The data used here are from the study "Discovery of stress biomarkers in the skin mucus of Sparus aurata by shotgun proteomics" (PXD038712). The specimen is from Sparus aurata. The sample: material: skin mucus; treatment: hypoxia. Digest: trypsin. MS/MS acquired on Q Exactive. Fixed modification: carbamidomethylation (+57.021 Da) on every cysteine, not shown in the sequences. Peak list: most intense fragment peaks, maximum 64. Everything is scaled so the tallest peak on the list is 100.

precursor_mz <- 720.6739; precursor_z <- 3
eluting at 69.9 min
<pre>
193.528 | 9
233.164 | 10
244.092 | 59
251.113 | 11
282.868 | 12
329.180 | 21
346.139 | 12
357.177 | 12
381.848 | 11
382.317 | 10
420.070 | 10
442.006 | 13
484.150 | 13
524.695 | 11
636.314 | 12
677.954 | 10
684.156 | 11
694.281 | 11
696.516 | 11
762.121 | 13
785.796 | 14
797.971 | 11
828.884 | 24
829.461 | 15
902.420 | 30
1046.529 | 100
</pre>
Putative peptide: AGDLFSAEDAHPTGTGGGGIMAK
Match probability: 0.60
Next best: other (0.40)
Fragment assignments: b3+ = 244.092, a4+ = 329.180, b4+ = 357.177, y18++ = 828.884, y19++ = 902.420, y12+ = 1046.529